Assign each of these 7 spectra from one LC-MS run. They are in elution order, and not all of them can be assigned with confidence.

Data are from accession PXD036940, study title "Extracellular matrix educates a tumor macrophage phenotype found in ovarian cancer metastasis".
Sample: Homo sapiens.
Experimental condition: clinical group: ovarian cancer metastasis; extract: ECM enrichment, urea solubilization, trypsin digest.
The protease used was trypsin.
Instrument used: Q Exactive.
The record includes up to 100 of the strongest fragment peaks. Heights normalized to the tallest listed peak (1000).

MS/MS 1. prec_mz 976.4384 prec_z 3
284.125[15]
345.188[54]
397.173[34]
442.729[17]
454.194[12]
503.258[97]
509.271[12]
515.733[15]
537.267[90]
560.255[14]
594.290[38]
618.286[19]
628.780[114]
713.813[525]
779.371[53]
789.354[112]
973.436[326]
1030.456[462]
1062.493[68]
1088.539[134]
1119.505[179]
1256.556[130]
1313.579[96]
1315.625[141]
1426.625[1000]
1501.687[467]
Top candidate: GP[+15.9949]P[+15.9949]GPVGPP[+15.9949]GSNGPVGEP[+15.9949]GPEGP[+15.9949]AGNDGTP[+15.9949]GR
How sure: 35%
Other possibilities: another sequence or form, probability 65%
Peaks accounted for:
| m/z | ion |
|---|---|
| 1426.63 | y15 |
| 713.81 | y15(2+) |
| 1501.69 | b17 |
| 1030.46 | y11 |
| 973.44 | y10 |
| 1119.51 | b13 |
| 1315.63 | b15 |
| 1256.56 | y13 |
| 628.78 | y13(2+) |
| 789.35 | y8 |
| 503.26 | y5 |
| 1313.58 | y14 |
| 537.27 | b6 |
| 1062.49 | b12 |
| 345.19 | y3 |
| 594.29 | b7 |
| 397.17 | int EP[+15.9949]GP |
| 618.29 | y6 |
| 284.13 | b3 |
| 515.73 | y11(2+) |
| 454.19 | int P[+15.9949]GPEG |
| 509.27 | a6 |

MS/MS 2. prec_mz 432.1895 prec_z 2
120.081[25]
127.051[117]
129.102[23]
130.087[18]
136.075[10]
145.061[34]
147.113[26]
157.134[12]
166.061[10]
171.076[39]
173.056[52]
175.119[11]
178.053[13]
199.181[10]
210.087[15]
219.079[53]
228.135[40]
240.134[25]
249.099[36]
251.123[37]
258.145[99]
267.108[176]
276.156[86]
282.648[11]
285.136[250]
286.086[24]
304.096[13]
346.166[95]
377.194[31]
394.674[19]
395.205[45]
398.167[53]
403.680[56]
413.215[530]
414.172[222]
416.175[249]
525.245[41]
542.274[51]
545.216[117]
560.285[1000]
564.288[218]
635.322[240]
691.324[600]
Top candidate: GDMFHEK
How sure: 99%
Molecular formula: C37H54N10O12S | Backbone bonds with an ion: 6 of 6 | Protein match: Collagen alpha-2(VI) chain (COL6A2, P12110) | Protein positions: 760-766 | Organism: Homo sapiens
Peaks accounted for:
| m/z | ion |
|---|---|
| 560.29 | y4 |
| 691.32 | y5 |
| 413.22 | y3 |
| 285.14 | int FH |
| 416.18 | int MFH |
| 267.11 | int HE |
| 545.22 | int MFHE |
| 258.15 | y2-H2O |
| 346.17 | y5(2+) |
| 276.16 | y2 |
| 403.68 | y6(2+) |
| 173.06 | b2 |
| 542.27 | y4-H2O |
| 395.21 | y3-H2O |
| 249.10 | int HE-H2O |
| 145.06 | a2 |
| 147.11 | y1 |
| 120.08 | Imm-F |
| 286.09 | b3-H2O |
| 129.10 | y1-H2O |
| 394.67 | y6-H2O(2+) |
| 130.09 | y1-NH3 |
| 304.10 | b3 |

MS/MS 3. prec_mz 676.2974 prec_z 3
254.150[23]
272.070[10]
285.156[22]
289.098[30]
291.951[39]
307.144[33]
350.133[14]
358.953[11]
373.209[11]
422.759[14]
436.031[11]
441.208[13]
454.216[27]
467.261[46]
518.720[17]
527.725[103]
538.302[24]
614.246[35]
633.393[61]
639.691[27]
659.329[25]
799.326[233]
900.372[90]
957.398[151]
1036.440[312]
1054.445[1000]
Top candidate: GTLGGVAEC[+57.0215]QPGTGQC[+57.0215]FC[+57.0215]K
How sure: 90%
Molecular formula: C82H131N25O29S3 | Backbone bonds with an ion: 7 of 18 | Protein match: Laminin subunit alpha-5 (LAMA5, O15230) | Protein positions: 782-800 | Organism: Homo sapiens
Peaks accounted for:
| m/z | ion |
|---|---|
| 1054.45 | y9 |
| 1036.44 | y9-H2O |
| 799.33 | y6 |
| 957.40 | y8 |
| 527.73 | y9(2+) |
| 900.37 | y7 |
| 467.26 | b6-H2O |
| 614.25 | y4 |
| 307.14 | y2 |
| 289.10 | int C[+57.0215]Q |
| 454.22 | y3 |
| 538.30 | b7-H2O |
| 254.15 | b3-H2O |
| 285.16 | int GGVA |
| 518.72 | y9-H2O(2+) |
| 441.21 | int PGTGQ |

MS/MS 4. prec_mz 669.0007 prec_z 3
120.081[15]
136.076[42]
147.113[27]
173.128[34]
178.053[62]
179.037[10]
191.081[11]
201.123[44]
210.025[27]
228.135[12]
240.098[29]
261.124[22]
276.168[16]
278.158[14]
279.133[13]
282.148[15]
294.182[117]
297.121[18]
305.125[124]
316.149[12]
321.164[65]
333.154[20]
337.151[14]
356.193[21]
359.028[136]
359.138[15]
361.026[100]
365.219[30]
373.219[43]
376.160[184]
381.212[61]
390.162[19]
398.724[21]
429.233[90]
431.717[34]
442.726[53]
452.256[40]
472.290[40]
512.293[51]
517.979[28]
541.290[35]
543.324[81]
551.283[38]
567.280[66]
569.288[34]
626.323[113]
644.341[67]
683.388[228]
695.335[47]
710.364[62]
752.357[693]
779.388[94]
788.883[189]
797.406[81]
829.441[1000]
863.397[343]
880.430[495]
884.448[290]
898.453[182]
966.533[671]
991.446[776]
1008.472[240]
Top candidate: ISIDPPSSTVQQGQDASFK
How sure: 99%
Molecular formula: C86H137N23O32 | Backbone bonds with an ion: 14 of 18 | Protein match: Basement membrane-specific heparan sulfate proteoglycan core protein (HSPG2, P98160) | Protein positions: 3024-3042 | Organism: Homo sapiens
Peaks accounted for:
| m/z | ion |
|---|---|
| 991.45 | y9-NH3 |
| 752.36 | y7 |
| 880.43 | y8 |
| 863.40 | y8-NH3 |
| 1008.47 | y9 |
| 788.88 | y15(2+) |
| 898.45 | b9 |
| 294.18 | y2 |
| 779.39 | b8-H2O |
| 429.23 | b4 |
| 797.41 | b8 |
| 567.28 | y5 |
| 710.36 | b7 |
| 381.21 | y3 |
| 695.34 | y6 |
| 201.12 | b2 |
| 452.26 | y4 |
| 173.13 | a2 |
| 147.11 | y1 |
| 356.19 | int VQQ |
| 276.17 | y2-H2O |
| 120.08 | Imm-F |
| 316.15 | int SID |
| 228.14 | int VQ |

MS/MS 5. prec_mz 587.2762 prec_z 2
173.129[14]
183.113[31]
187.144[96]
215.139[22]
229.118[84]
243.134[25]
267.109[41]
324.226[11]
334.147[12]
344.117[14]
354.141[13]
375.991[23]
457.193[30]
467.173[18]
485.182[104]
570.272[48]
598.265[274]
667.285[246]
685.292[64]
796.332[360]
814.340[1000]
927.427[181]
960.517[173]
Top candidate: HESMISELEV
How sure: 99%
Molecular formula: C49H80N12O19S | Backbone bonds with an ion: 7 of 9 | Protein match: Myosin-11 (MYH11, P35749) | Protein positions: 1032-1041 | Organism: Homo sapiens
Peaks accounted for:
| m/z | ion |
|---|---|
| 814.34 | b7 |
| 796.33 | b7-H2O |
| 598.27 | b5 |
| 667.29 | b6-H2O |
| 927.43 | b8 |
| 485.18 | b4 |
| 229.12 | y2-H2O |
| 685.29 | b6 |
| 570.27 | a5 |
| 267.11 | b2 |
| 243.13 | int EL |
| 215.14 | int EL-CO |
| 467.17 | b4-H2O |
| 354.14 | b3 |
| 334.15 | b6-H2O(2+) |

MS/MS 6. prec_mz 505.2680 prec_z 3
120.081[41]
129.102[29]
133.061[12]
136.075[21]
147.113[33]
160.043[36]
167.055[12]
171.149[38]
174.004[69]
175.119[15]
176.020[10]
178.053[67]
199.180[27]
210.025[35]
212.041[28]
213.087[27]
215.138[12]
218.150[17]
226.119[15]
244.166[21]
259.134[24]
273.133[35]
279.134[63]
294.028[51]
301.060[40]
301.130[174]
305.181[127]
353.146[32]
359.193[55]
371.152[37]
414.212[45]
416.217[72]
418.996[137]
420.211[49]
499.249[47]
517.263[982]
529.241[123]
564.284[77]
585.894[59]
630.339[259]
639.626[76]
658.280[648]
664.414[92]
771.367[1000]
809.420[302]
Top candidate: HYIDELLIPDSAK
How sure: 99%
Molecular formula: C69H108N16O22 | Backbone bonds with an ion: 11 of 12 | Protein match: Transforming growth factor-beta-induced protein ig-h3 (TGFBI, Q15582) | Protein positions: 365-377 | Organism: Homo sapiens
Peaks accounted for:
| m/z | ion |
|---|---|
| 771.37 | b6 |
| 517.26 | y5 |
| 658.28 | b5 |
| 630.34 | y6 |
| 301.13 | b2 |
| 305.18 | y3 |
| 529.24 | b4 |
| 420.21 | y4 |
| 499.25 | y5-H2O |
| 414.21 | b3 |
| 273.13 | a2 |
| 147.11 | y1 |
| 129.10 | y1-H2O |
| 213.09 | int PD |
| 259.13 | y5(2+) |
| 136.08 | Imm-Y |
| 218.15 | y2 |

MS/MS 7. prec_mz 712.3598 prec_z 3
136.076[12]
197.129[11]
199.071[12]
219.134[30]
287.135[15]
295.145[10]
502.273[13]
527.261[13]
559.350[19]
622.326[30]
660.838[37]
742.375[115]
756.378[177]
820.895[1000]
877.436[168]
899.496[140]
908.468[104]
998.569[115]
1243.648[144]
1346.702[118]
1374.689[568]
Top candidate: LGTIRPSSSVMNMHEIYTV
How sure: 90%
Molecular formula: C92H151N25O29S2 | Backbone bonds with an ion: 8 of 18 | Protein match: Tubulointerstitial nephritis antigen-like (TINAGL1, Q9GZM7) | Protein positions: 178-196 | Organism: Homo sapiens
Peaks accounted for:
| m/z | ion |
|---|---|
| 820.90 | b15(2+) |
| 1374.69 | b13 |
| 756.38 | b14(2+) |
| 877.44 | b16(2+) |
| 1243.65 | b12 |
| 899.50 | b9 |
| 1346.70 | a13 |
| 998.57 | b10 |
| 622.33 | b12(2+) |
| 219.13 | y2 |
| 136.08 | Imm-Y |